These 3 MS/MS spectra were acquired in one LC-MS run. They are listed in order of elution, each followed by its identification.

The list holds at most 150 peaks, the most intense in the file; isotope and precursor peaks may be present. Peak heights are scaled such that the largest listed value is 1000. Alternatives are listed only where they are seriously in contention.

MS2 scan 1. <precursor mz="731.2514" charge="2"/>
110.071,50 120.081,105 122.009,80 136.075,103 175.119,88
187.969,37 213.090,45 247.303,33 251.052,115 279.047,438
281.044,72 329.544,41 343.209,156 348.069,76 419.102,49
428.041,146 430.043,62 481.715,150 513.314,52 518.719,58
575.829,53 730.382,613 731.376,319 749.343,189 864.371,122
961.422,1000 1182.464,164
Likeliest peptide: C[+45.9877]EC[+45.9877]APDC[+45.9877]SGLPAR picked at isotope +2
Certainty: secure
Alternatives: n/a
Formula: C54H90N16O19S6 | Explained intensity: 54% | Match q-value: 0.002
Ions assigned:
- 122.01: a1
- 175.12: y1
- 251.05: a2
- 279.05: b2
- 343.21: y3
- 428.04: b3
- 513.31: y5
- 749.34: y7
- 864.37: y8
- 961.42: y9

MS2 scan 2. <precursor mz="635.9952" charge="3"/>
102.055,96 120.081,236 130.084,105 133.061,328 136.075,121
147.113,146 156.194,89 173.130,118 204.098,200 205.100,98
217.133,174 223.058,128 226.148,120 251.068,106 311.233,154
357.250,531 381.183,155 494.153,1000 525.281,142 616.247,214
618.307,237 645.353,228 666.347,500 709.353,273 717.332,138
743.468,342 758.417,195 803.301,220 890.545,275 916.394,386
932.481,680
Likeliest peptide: TC[+45.9877]PKPDDLPFSTVVPLK picked at isotope +3
Certainty: probable
Alternatives: n/a
Formula: C86H139N19O25S2 | Explained intensity: 37% | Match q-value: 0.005
Ions assigned:
- 120.08: imm(F)
- 130.08: y1-NH3
- 147.11: y1
- 223.06: a2
- 357.25: y3
- 666.35: int(PKPDDL)
- 743.47: y7
- 803.30: b7
- 890.55: y8
- 916.39: b8

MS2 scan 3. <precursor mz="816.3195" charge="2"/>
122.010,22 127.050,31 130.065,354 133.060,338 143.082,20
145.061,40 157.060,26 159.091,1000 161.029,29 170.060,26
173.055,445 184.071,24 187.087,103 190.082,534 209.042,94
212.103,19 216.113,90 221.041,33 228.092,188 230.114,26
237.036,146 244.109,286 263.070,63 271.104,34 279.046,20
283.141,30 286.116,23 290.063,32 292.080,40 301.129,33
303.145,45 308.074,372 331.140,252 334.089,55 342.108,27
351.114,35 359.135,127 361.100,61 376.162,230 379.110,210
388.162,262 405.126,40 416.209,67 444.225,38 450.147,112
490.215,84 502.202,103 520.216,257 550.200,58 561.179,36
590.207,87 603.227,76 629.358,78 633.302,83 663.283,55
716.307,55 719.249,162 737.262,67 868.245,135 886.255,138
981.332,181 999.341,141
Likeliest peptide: SC[+45.9877]AAAGTEC[+45.9877]LISGWGN
Certainty: secure
Alternatives: n/a
Formula: C65H102N18O23S4 | Explained intensity: 80% | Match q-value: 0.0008 | Peptide ends: one end was not made by the enzyme
Ions assigned:
- 127.05: int(SG-H2O)
- 133.06: y1
- 143.08: int(AA)
- 145.06: int(SG)
- 159.09: imm(W)
- 173.06: y2-NH3
- 190.08: y2
- 209.04: a2
- 212.10: int(AGT-H2O)
- 216.11: int(GW-CO)
- 221.04: int(C[+45.9877]A)
- 230.11: int(AGT)
- 237.04: b2
- 244.11: int(GW)
- 279.05: int(EC[+45.9877])
- 290.06: b3-H2O
- 292.08: int(C[+45.9877]AA)
- 301.13: int(GWG)
- 308.07: b3
- 331.14: int(SGW)
- 351.11: a4
- 359.14: y3-NH3
- 361.10: b4-H2O
- 376.16: y3
- 379.11: b4
- 388.16: int(SGWG)
- 444.23: int(ISGW)
- 450.15: b5
- 502.20: y5-H2O
- 520.22: y5
- 590.21: b7-H2O
- 633.30: y6
- 719.25: b8-H2O
- 737.26: b8
- 868.25: b9-H2O
- 886.26: b9
- 981.33: b10-H2O
- 999.34: b10

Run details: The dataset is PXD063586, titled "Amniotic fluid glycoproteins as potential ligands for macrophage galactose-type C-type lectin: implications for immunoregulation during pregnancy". The material is from Homo sapiens. The study tests whether human amniotic fluid glycoproteins bind the macrophage galactose-type C-type lectin (MGL, CLEC10A), a possible immunoregulatory route during pregnancy. Amniotic fluid proteins were isolated by MGL pull-down and by the GalNAc-binding lectins WFL and VVL, and identified by LC-MS/MS. MGL-isolated proteins were also separated by gel into fractions. Sample conditions: material: amniotic fluid. Protease used: trypsin. The mass spectrometer used for acquisition was Orbitrap Exploris 480.